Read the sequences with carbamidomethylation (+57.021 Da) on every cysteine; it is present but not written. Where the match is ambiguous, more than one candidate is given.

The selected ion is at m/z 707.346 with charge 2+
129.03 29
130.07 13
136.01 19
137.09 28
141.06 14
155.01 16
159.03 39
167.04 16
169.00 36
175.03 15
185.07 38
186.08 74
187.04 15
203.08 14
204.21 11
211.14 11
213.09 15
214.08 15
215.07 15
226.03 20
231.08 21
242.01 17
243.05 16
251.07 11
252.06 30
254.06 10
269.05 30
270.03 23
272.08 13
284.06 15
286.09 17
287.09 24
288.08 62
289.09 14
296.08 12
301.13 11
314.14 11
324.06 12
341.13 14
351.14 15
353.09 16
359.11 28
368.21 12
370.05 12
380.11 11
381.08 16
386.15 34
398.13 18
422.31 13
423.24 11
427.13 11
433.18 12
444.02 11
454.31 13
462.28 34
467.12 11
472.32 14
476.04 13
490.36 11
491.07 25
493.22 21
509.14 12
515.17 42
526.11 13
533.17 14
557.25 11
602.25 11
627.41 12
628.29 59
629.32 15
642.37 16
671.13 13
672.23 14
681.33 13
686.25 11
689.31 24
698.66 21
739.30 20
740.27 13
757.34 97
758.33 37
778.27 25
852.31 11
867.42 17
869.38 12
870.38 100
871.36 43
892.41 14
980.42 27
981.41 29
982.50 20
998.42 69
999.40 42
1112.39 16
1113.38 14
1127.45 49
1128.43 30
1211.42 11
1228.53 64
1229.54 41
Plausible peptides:
#1 GQTEQLELENSR[+10.0083] | 99%
PTMs: a heavy SILAC label on R12
Monoisotopic mass: 1412.6771 Da
Matched intensity: 46%
Source protein: Sperm-associated antigen 5 (SPAG5, Q96R06)
Protein positions: 706-717
Taxon: Homo sapiens
Peak assignments:
ion	m/z
y1-H2O	167.04
b2-NH3	169.00
y1	185.07
b2	186.08
y2-H2O	254.06
b3-H2O	269.05
y2	272.08
b3	287.09
y3	386.15
b4-H2O	398.13
y4	515.17
b5-H2O	526.11
y5	628.29
y5 iso1	629.32
y6-H2O	739.30
y6	757.34
y6 iso1	758.33
y7	870.38
y7 iso1	871.36
y8-H2O	980.42
y8-NH3	981.41
y8-NH3 iso1	982.50
y8	998.42
y8 iso1	999.40
y9	1127.45
y9 iso1	1128.43
y10	1228.53

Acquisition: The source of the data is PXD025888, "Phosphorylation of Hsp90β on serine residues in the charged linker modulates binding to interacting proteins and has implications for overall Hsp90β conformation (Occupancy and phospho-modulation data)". The sample is from Homo sapiens. The instrument was Orbitrap Fusion. The fragment scans are low resolution (about ±0.5 m/z).